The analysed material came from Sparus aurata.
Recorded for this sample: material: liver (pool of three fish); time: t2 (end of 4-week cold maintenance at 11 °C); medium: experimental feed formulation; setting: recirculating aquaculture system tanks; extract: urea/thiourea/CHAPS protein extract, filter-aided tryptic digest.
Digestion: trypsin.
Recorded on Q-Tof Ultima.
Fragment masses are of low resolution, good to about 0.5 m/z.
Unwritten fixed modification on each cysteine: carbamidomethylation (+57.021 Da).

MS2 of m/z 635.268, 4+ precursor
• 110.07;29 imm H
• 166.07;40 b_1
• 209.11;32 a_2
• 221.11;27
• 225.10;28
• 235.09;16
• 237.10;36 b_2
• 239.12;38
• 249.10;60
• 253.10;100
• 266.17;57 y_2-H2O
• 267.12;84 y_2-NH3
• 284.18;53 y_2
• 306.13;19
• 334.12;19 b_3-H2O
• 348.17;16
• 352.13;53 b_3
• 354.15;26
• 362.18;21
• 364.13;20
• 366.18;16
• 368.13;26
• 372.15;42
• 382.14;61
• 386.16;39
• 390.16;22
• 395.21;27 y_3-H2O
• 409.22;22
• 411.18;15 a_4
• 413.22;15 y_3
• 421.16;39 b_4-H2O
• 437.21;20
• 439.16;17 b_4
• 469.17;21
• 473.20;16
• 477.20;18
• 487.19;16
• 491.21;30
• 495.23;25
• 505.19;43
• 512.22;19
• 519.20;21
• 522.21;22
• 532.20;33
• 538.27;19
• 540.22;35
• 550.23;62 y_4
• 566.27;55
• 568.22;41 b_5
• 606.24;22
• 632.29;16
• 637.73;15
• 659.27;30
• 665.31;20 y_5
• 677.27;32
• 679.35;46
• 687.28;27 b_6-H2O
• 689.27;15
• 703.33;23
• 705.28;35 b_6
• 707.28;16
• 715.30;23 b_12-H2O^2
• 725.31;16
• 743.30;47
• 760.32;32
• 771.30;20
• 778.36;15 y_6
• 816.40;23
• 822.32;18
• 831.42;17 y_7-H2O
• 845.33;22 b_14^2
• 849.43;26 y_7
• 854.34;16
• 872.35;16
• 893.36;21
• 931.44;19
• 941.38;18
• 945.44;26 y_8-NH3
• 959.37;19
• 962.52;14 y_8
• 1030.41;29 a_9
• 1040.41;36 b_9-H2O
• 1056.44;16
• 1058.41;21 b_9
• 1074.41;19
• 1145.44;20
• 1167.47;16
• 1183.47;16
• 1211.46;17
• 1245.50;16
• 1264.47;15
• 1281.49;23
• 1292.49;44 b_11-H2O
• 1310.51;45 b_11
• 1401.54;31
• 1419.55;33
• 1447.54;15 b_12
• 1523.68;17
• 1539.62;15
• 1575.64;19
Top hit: [Formyl]-HADSEHTHDHDHELALDHEHK
Est. probability: 90%
Formula: C105H148N36O39; Theoretical neutral mass: 2537.0704 Da; Intensity explained: 37%; Bonds covered: 16 of 20; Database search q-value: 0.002; Precursor neutral mass: 2537.043 Da; Stretches of unproven order: T7-D9, H10-D11, H20-K21